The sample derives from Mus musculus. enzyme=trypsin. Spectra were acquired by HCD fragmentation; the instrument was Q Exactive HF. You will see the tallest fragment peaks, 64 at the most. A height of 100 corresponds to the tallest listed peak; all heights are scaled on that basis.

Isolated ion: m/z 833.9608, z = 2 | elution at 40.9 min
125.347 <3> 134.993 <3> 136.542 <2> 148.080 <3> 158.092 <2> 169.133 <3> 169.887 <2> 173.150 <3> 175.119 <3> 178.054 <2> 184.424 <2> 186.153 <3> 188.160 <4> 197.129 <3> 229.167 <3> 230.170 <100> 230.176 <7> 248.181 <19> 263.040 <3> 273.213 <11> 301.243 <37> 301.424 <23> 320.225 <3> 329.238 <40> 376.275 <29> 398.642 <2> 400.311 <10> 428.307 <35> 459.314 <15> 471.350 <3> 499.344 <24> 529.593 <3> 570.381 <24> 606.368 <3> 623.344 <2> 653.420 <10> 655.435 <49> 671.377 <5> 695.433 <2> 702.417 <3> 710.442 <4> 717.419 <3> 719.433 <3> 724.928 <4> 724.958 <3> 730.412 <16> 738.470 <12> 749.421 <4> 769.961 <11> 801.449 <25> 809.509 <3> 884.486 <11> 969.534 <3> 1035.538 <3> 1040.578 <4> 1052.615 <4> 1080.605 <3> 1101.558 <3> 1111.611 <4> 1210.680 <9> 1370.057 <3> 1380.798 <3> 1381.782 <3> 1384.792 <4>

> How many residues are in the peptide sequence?
Its length is 11 residues.

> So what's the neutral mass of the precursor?
The calculation (m/z − 1.00728) × 2 returns 1665.907 Da.

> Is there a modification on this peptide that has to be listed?
Yes, it has a TMT 6/10/11-plex tag on the N-terminus, carbamidomethylation on C5, oxidation on M7, oxidation on M10 and a TMT 6/10/11-plex tag on K11.

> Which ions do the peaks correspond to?
m/z 230.170: intact tag
m/z 301.243: a1
m/z 329.238: b1
m/z 376.275: y1
m/z 400.311: a2
m/z 428.307: b2
m/z 459.314: y2-CH4SO
m/z 471.350: a3
m/z 499.344: b3
m/z 570.381: b4
m/z 655.435: y4-CH4SO
m/z 702.417: a5
m/z 719.433: y4
m/z 730.412: b5
m/z 801.449: b6
m/z 884.486: b7-CH4SO
m/z 1080.605: b9-CH4SO

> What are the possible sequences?
(+229.16)-VVAAC(+57.02)AM(+15.99)PVM(+15.99)K(+229.16)
Assignment confidence: 0.99

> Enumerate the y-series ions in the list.
y1 and y4.